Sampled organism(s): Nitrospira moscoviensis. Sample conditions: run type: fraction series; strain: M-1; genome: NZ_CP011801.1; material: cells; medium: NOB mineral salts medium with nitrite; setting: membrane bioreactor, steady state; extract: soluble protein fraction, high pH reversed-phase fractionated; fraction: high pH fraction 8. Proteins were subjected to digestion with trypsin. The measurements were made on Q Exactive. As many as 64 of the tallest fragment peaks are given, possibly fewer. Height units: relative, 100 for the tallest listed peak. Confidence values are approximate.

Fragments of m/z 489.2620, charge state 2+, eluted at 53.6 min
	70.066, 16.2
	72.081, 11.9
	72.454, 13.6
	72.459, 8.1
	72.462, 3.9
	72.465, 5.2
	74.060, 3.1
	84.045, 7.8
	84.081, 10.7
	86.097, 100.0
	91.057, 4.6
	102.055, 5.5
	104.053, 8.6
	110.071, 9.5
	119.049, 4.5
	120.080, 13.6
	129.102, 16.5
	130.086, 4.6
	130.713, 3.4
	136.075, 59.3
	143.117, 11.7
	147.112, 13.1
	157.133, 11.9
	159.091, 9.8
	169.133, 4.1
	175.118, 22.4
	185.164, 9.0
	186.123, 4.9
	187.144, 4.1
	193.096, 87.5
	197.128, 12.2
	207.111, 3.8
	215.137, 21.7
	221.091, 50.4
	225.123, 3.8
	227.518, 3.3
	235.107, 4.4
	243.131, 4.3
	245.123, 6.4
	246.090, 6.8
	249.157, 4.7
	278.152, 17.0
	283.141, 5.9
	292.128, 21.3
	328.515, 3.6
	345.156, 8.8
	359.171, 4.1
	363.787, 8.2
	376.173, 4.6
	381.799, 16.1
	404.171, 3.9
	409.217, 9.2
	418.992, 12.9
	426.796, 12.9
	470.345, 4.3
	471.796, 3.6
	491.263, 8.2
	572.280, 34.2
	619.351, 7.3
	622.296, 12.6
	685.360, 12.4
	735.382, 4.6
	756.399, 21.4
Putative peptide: ELLMNVMK (almost certain, 98%)
Modified residues: none; Chemical formula: C42H76N10O12S2; Monoisotopic mass: 976.5086 Da; Precursor mass error: +0.9 ppm; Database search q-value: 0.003; Species: Nitrospira moscoviensis; Precursor neutral mass: 976.509 Da
Identified fragments:
ion	m/z
y(1)	147.11
y(2)	278.15
y(4)	491.26
y(5)	622.30
y(6)	735.38
b(2)	243.13
y(1)-H2O	129.10
y(1)-NH3	130.09
b(2)-H2O	225.12
a(1)	102.06
a(2)	215.14
int(MNV)	345.16
int(LMN)	359.17
imm. V	72.08
imm. E-H2O	84.05
imm. K-NH3	84.08
imm. L/I	86.10
imm. M	104.05
Likely co-fragmented peptide: GYALYFSR, 2+, precursor 488.75. Ions: y(1) 175.12, b(2) 221.09, b(3) 292.13, y(3) 409.22, y(4) 572.28, y(5) 685.36, y(6) 756.40